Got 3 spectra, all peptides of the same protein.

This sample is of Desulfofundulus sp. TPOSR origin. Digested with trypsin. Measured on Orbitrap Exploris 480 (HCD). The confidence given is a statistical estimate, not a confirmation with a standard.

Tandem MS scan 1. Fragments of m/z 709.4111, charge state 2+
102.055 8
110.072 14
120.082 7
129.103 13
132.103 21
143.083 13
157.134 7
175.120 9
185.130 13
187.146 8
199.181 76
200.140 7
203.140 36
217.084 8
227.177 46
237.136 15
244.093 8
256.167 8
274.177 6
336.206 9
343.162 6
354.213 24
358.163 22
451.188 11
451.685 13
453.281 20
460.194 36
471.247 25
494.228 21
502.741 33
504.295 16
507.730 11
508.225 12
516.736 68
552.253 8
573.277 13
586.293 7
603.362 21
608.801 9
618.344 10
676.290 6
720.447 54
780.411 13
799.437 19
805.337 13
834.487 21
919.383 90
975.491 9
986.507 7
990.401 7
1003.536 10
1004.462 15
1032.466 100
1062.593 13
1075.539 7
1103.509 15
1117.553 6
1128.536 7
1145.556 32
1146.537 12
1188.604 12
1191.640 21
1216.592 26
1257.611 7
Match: ILEDLNPAVVHVV, confident, 99%
Ion assignments: 102.055 = imm E | 110.072 = imm H | 199.181 = a2 | 227.177 = b2 | 336.206 = y3-H2O | 343.162 = internal DLN | 354.213 = y3 | 358.163 = internal LED | 453.281 = y4 | 471.247 = b4 | 504.295 = internal PAVVH | 603.362 = internal PAVVHV | 720.447 = y7 | 834.487 = y8 | 1062.593 = y10 | 1191.640 = y11

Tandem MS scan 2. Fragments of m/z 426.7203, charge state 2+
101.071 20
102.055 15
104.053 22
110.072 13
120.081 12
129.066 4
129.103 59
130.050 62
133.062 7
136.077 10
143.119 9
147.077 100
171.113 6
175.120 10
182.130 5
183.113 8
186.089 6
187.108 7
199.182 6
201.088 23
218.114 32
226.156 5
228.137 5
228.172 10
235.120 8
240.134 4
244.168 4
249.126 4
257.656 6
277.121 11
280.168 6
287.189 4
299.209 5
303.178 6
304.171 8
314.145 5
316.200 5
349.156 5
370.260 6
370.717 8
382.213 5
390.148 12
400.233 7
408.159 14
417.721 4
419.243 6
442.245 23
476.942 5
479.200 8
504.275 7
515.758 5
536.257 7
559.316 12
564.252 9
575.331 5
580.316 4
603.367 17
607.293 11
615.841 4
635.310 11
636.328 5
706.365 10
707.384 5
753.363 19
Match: VKEFMAQ, fairly confident, 95%
Ion assignments: 101.071 = imm Q | 102.055 = imm E | 104.053 = imm M | 120.081 = imm F | 129.066 = y1-H2O | 130.050 = y1-NH3 | 147.077 = y1 | 201.088 = y2-NH3 | 218.114 = y2 | 228.172 = b2 | 249.126 = internal EF-CO | 277.121 = internal EF | 349.156 = y3 | 390.148 = internal EFM-H2O | 408.159 = internal EFM | 479.200 = y4-NH3 | 536.257 = internal KEFM | 706.365 = b6 | 753.363 = y6

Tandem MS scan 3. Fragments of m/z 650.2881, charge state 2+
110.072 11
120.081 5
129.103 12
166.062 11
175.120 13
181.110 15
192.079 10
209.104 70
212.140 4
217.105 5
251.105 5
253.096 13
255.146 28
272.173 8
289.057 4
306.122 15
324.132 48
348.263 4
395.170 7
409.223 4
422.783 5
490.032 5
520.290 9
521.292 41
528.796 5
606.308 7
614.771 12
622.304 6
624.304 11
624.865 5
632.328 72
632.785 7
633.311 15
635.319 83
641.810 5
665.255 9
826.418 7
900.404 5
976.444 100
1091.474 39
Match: AHDPEDPEFSR, confident, 99%
Ion assignments: 110.072 = imm H | 120.081 = imm F | 175.120 = y1 | 181.110 = a2 | 209.104 = b2 | 253.096 = internal HD | 306.122 = b3-H2O | 324.132 = b3 | 409.223 = y3 | 614.771 = y10++ | 635.319 = y5 | 665.255 = b6 | 976.444 = y8 | 1091.474 = y9

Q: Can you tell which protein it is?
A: Nicotinamidase/pyrazinamidase (SAMN02745219_00961, A0A1M6DL03, Desulfofundulus thermosubterraneus).

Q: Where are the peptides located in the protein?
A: VKEFMAQ (39-45), AHDPEDPEFSR (55-65), ILEDLNPAVVHVV (112-124).

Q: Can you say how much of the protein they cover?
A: That is 31 of 177 residues, so 18%.